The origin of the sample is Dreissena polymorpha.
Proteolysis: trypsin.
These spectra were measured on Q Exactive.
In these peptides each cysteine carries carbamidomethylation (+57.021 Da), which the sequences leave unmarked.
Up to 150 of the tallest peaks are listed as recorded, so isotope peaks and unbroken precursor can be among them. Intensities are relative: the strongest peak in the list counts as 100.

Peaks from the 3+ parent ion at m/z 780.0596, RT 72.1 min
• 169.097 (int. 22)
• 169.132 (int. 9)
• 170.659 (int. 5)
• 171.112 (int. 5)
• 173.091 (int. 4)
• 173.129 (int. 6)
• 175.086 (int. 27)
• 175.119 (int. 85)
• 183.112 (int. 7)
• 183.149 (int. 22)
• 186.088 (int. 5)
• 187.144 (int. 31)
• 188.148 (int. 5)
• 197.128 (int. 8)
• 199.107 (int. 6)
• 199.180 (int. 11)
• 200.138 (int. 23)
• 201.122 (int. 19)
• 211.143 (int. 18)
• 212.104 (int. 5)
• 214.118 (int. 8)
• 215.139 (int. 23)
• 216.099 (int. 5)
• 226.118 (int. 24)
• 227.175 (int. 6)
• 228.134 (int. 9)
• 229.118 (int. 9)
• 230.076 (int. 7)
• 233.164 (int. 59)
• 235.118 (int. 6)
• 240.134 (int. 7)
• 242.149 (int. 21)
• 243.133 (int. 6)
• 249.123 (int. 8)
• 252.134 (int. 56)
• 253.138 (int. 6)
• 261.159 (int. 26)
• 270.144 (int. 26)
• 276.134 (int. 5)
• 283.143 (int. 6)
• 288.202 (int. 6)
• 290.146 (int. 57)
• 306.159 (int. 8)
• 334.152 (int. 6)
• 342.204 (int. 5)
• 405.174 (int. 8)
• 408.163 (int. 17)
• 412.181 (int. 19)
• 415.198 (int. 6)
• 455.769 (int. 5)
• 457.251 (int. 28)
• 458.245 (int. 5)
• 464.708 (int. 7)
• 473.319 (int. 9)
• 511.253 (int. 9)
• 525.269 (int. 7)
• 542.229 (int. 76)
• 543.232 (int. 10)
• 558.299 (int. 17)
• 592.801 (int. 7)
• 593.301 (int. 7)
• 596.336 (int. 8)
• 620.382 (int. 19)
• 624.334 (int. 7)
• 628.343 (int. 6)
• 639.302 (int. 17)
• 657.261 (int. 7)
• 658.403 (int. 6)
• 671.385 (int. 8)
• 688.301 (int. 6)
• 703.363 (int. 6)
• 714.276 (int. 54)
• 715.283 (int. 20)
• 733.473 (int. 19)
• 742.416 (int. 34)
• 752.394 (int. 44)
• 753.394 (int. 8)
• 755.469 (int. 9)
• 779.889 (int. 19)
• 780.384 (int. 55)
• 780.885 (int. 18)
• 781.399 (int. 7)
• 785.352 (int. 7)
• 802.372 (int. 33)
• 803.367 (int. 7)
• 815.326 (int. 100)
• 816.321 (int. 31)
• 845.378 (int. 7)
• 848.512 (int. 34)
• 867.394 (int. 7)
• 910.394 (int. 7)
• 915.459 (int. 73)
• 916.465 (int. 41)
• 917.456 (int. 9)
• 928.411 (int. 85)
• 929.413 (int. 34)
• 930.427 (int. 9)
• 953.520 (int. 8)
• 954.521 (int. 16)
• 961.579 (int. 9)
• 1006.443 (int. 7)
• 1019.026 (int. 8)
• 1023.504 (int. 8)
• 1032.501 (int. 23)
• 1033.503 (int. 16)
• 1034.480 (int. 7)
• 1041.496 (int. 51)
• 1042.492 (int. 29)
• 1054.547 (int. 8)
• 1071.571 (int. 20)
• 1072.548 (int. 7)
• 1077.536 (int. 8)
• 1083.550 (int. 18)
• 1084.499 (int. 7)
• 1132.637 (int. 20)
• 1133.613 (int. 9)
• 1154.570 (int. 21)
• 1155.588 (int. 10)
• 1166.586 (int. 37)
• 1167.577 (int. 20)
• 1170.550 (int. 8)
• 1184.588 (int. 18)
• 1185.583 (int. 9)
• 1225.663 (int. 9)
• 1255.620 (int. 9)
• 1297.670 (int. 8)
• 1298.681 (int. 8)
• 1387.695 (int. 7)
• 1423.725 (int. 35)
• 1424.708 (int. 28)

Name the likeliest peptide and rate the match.
LPQGEVQYPATLLLTGDHDDR
Confidence: very high

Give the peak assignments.
175.119 [y1], 290.146 [y2], 405.174 [y3], 542.229 [y4], 657.261 [y5], 714.276 [y6], 815.326 [y7], 408.163 [y7^2+], 928.411 [y8], 464.708 [y8^2+], 1041.496 [y9], 1154.570 [y10], 1255.620 [y11], 1423.725 [y13], 211.143 [b2], 525.269 [b5], 624.334 [b6], 752.394 [b7], 915.459 [b8], 1083.550 [b10], 1184.588 [b11], 1297.670 [b12], 910.394 [y8-H2O], 1023.504 [y9-H2O], 703.363 [y13-H2O^2+], 1166.586 [b11-H2O], 183.149 [a2], 596.336 [a6], 169.097 [int(PA)], 173.091 [int(AT)], 186.088 [int(QG)], 187.144 [int(TL-CO)], 197.128 [int(TL-H2O)], 199.180 [int(LL-CO)], 200.138 [int(VQ-CO)], 201.122 [int(EV-CO)], 215.139 [int(TL)], 226.118 [int(PQ)], 227.175 [int(LL)], 228.134 [int(VQ)], 229.118 [int(EV)], 252.134 [int(PAT-H2O)], 270.144 [int(PAT)], 412.181 [int(PQGE)], 511.253 [int(PQGEV)], 188.148 [int(TL-CO) iso1], 253.138 [int(PAT-H2O) iso1], 543.232 [y4 iso1], 715.283 [y6 iso1], 753.394 [b7 iso1], 916.465 [b8 iso1], 929.413 [y8 iso1], 1042.492 [y9 iso1], 1185.583 [b11 iso1], 1298.681 [b12 iso1]